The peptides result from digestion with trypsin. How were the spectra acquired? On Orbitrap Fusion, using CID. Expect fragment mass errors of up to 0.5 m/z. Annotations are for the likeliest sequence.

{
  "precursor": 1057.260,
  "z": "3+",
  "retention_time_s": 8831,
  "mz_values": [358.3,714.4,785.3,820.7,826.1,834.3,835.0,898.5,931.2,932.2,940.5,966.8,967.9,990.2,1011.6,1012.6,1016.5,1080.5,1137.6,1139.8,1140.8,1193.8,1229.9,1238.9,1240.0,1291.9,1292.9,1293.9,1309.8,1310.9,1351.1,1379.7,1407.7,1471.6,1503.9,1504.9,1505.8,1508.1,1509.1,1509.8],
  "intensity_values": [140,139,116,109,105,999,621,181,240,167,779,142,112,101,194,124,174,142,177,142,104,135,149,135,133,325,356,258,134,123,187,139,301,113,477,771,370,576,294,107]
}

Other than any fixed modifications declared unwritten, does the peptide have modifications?
Yes, it has a TMT 6/10/11-plex tag on the N-terminus, a TMT 6/10/11-plex tag on K11 and carbamidomethylation on C19.

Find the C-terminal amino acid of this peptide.
Arginine, i.e. R.

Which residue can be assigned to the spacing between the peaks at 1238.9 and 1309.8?
Spacing 70.9 -> alanine (A), residue mass 71.0.

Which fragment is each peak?
b1: 358.3
b4: 714.4
b5: 785.3
b11^2+: 834.3
b6: 898.5
y14^2+ or b13-H2O^2+: 931.2
b13^2+: 940.5
y15^2+: 966.8
b7: 1011.6
b7 isotope: 1012.6
y16^2+: 1016.5
y17^2+: 1080.5
b8: 1139.8
b8 isotope: 1140.8
b9: 1238.9
b9 isotope: 1240.0
y11: 1291.9
y21^2+ or b10-NH3: 1292.9
b10: 1309.8
b10 isotope: 1310.9
y13: 1503.9

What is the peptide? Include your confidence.
* [TMT6plex]-QINEALLQVAK[TMT6plex]PDVIFMNC[Carbamidomethyl]LPAAR 99%

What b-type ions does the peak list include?
b1, b4, b5, b6, b7, b8, b9, b10, b11 and b13.

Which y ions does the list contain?
y11, y13, y15, y16 and y17.

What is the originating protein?
ornithine carbamoyltransferase (PAPYR_1385, A0ABQ8UXT3), residues 249 to 272.